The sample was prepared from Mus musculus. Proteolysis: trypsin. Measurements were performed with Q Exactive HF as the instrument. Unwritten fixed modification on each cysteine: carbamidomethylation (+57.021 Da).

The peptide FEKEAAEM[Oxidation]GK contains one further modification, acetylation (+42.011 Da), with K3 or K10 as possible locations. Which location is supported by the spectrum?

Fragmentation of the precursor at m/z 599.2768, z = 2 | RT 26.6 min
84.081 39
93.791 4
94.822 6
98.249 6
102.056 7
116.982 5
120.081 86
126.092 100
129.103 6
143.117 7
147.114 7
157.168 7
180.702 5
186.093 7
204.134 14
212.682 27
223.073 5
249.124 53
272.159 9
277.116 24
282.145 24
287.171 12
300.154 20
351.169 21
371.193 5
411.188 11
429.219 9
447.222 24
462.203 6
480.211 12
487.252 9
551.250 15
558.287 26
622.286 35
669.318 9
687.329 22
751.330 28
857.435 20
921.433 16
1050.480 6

The modification is placed on K3, which gives FEK[Acetyl]EAAEM[Oxidation]GK. Checked against b3 at 447.222, y6 at 622.286 and y7 at 751.330: K3 fits, no fit for K10.

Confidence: 0.99
Interpreted peaks: 84.081 is imm(K-17), 102.056 is imm(E), 120.081 is imm(F), 126.092 is imm(K(ac)-17), 129.103 is y1-18, 143.117 is imm(K(ac)), 147.114 is y1, 204.134 is y2, 249.124 is a2, 272.159 is internal-EK[Acetyl]-28, 277.116 is b2, 282.145 is internal-EK[Acetyl]-18, 287.171 is y3-64, 300.154 is internal-EK[Acetyl], 351.169 is y3, 371.193 is internal-K[Acetyl]EA, 429.219 is b3-18, 447.222 is b3, 462.203 is y4-18, 480.211 is y4, 487.252 is y5-64, 551.250 is y5, 558.287 is y6-64, 622.286 is y6, 687.329 is y7-64, 751.330 is y7, 857.435 is y8-64, 921.433 is y8, 1050.480 is y9